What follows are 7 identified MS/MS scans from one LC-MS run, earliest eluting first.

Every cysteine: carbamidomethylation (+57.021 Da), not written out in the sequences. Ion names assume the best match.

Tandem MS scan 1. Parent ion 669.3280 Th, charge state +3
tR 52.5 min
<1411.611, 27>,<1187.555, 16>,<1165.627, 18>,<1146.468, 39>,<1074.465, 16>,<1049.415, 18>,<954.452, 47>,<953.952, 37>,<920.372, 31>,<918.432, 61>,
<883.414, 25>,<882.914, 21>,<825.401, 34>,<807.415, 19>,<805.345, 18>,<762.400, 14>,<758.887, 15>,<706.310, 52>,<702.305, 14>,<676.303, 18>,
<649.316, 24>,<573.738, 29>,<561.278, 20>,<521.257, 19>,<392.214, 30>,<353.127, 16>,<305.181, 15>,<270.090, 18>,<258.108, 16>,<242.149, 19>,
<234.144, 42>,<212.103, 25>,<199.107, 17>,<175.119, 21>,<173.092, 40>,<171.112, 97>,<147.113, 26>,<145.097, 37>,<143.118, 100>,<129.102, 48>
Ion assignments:
  129.10 y1-H2O
  143.12 a2
  147.11 y1
  171.11 b2
  234.14 y2
  242.15 b3
  258.11 int QE
  305.18 y3
  392.21 y4
  521.26 y5
  649.32 y6
  762.40 y7
  825.40 y15++
  882.91 y16++
  883.41 y16++ 13C
  918.43 y17++
  953.95 y18++
  954.45 y18++ 13C
Candidates, best first:
  VAADGESREESLIQESASK, 0.99
Modifications: none
Calculated monoisotopic mass: 2004.9600 Da
Explained intensity: 56%

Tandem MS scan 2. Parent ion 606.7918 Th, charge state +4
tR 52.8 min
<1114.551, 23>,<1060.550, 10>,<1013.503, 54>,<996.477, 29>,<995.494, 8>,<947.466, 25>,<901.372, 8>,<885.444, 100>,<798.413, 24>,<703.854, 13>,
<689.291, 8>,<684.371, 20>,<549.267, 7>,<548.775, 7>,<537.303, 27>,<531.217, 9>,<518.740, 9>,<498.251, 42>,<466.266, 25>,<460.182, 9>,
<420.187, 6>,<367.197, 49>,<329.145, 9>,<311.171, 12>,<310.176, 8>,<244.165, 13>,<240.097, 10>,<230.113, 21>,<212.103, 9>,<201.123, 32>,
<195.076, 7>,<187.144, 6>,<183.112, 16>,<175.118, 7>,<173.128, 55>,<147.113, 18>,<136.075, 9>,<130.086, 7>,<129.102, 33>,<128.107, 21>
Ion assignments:
  129.10 y1-H2O
  130.09 y1-NH3
  147.11 y1
  183.11 b2-NH3
  244.17 y2
  689.29 b6
  703.85 y13++
  901.37 b8-H2O
  947.47 y8
  1060.55 y9
Candidates, best first:
  AKCDVDETVSSATLSEETEKPK, 0.90
Modifications: only the fixed ones
Calculated monoisotopic mass: 2423.1374 Da
Explained intensity: 19%
Probable co-eluting peptide: VTQSNFAVGYK, charge 2, m/z 607.31; its peaks: b2 201.12, y2 310.18, y3 367.20, y4 466.27, y5 537.30, y6 684.37, y7 798.41, y8 885.44, y9 1013.50, y10 1114.55

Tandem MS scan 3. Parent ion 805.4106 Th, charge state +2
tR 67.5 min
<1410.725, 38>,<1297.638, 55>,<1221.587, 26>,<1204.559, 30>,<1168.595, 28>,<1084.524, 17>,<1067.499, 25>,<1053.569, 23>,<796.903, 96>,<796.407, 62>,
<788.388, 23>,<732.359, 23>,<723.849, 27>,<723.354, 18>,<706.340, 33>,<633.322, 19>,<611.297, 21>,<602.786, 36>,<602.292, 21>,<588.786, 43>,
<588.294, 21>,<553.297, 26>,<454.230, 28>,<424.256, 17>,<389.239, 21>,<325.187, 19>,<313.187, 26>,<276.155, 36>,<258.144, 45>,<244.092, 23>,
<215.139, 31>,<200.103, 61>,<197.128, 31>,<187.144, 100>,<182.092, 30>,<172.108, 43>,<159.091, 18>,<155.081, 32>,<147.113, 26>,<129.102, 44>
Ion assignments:
  129.10 y1-H2O
  147.11 y1
  172.11 a2
  182.09 b2-H2O
  200.10 b2
  258.14 y2-H2O
  276.16 y2
  313.19 b3
  389.24 y3
  602.29 b10-H2O++
  602.79 b10-NH3++
  611.30 b10++
  723.35 b12-H2O++
  723.85 b12-NH3++
  732.36 b12++
  796.41 precursor-H2O++
  796.90 precursor-NH3++
  1053.57 y8
  1067.50 b9-NH3
  1084.52 b9
  1168.60 y9
  1204.56 b10-NH3
  1221.59 b10
  1297.64 y10
  1410.73 y11
Candidates, best first:
  QAIEDELREHIEK, 0.99
Modifications: none
Calculated monoisotopic mass: 1608.8107 Da
Explained intensity: 65%

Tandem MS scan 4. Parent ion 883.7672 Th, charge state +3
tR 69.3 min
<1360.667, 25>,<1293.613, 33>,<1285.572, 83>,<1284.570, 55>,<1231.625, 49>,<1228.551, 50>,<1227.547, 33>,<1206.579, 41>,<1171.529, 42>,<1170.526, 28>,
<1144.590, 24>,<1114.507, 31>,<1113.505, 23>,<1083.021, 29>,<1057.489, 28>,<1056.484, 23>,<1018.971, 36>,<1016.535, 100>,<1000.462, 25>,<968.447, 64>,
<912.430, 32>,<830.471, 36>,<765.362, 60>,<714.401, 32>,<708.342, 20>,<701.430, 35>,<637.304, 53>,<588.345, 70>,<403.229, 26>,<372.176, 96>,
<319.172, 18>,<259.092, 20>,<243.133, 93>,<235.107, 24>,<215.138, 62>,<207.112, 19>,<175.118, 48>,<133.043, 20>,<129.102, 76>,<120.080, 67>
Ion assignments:
  120.08 imm F
  175.12 y1
  215.14 a2
  243.13 b2
  259.09 int EE
  372.18 b3
  403.23 y3
  588.35 y5
  701.43 y6
  714.40 b6
  830.47 y7
  968.45 y17++
  1016.54 y9
  1018.97 y18++
  1083.02 y19++
  1144.59 y10
  1231.63 y11
  1360.67 y12
Candidates, best first:
  IEEIKTPDSFEESQGEEIGKVER, 0.99
Modifications: none
Calculated monoisotopic mass: 2648.2817 Da
Explained intensity: 53%
Probable co-eluting peptide: FSSCGGGGGSFGAGGGFGSR, charge 2, m/z 883.37; its peaks: b2 235.11, y3 319.17, y7 637.30, y8 708.34, y9 765.36, y10 912.43, y12 1056.48, y13 1113.51, y14 1170.53, y15 1227.55, y16 1284.57

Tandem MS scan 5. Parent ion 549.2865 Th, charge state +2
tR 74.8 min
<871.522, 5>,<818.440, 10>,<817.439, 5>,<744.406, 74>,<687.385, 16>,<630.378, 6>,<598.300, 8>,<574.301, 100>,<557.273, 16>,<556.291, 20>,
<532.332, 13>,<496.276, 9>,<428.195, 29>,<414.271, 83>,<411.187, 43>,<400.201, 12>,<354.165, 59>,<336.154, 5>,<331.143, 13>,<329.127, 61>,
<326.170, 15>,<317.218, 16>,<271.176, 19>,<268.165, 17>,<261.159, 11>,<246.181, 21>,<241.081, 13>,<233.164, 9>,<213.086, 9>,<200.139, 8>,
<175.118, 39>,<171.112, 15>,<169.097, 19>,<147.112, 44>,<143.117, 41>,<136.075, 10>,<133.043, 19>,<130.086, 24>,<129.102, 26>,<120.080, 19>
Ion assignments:
  129.10 y1-H2O
  130.09 y1-NH3
  133.04 imm C(cam)
  143.12 int LG-CO
  147.11 y1
  169.10 int PA
  171.11 int LG
  213.09 a2
  241.08 b2
  246.18 y2
  268.17 int PAV
  317.22 y3
  326.17 a3
  329.13 int CPA
  331.14 int GIC
  336.15 b3-H2O
  354.17 b3
  411.19 b4
  414.27 y4
  428.20 int GICP
  557.27 y5-NH3
  574.30 y5
  687.39 y6
  744.41 y7
Candidates, best first:
  (pyro)-QELGICPAVK, 0.99
Modifications: cyclisation to pyroglutamate on the N-terminus
Calculated monoisotopic mass: 1096.5587 Da
Explained intensity: 79%

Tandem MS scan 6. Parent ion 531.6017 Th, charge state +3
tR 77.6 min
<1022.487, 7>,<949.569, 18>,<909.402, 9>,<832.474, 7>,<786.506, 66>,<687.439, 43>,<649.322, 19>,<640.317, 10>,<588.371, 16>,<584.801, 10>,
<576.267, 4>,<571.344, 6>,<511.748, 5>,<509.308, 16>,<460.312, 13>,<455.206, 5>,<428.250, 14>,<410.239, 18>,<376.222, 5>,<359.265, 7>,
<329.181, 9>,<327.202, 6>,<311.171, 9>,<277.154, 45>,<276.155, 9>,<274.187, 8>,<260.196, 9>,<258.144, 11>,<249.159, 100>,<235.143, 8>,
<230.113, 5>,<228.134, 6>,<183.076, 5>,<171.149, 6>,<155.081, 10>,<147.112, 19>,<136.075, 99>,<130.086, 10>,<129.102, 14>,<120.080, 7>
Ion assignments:
  129.10 y1-H2O
  130.09 y1-NH3
  147.11 y1
  155.08 a2
  183.08 b2
  258.14 y2-H2O
  276.16 y2
  584.80 y9++
  640.32 y10-H2O++
  649.32 y10++
Candidates, best first:
  (pyro)-QAIEDELREHIEK, 0.90
Modifications: cyclisation to pyroglutamate on the N-terminus
Calculated monoisotopic mass: 1591.7842 Da
Explained intensity: 17%
Probable co-eluting peptide: LYVVQTVIK, charge 2, m/z 531.83; its peaks: y2 260.20, b2 277.15, y3 359.27, b3 376.22, y4 460.31, y5 588.37, y6 687.44, y7 786.51, y8 949.57

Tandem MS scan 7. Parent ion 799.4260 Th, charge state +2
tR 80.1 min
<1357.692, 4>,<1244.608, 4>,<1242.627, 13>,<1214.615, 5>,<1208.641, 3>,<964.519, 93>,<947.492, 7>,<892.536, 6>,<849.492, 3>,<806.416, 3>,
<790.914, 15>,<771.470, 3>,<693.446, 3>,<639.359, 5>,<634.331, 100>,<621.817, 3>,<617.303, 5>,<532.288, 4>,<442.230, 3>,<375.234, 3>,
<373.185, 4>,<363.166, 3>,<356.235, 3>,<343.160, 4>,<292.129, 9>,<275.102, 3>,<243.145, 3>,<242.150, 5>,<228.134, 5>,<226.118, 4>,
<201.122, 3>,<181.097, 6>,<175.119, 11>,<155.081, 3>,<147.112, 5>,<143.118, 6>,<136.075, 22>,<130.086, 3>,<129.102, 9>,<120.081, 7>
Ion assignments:
  120.08 imm F
  175.12 y1
  228.13 int GGI
  363.17 int FQS
  373.19 y3-NH3
  617.30 y5-NH3
  634.33 y5
  639.36 b7
  790.91 precursor-NH3++
  849.49 b9
  947.49 b10-NH3
  964.52 b10
  1208.64 b12
  1214.62 y11
Candidates, best first:
  RGGIPASPIDPFQSR, 0.90
Modifications: none
Calculated monoisotopic mass: 1596.8372 Da
Explained intensity: 66%

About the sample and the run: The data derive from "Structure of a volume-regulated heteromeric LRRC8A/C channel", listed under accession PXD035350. Species in the dataset: Homo sapiens and Mus musculus. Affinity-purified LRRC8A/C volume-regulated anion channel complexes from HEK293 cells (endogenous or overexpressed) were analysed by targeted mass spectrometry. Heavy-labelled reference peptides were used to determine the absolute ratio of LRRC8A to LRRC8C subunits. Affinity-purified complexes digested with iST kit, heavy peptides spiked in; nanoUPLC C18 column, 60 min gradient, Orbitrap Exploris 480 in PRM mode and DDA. Protease used: trypsin. MS instrument: Orbitrap Exploris 480.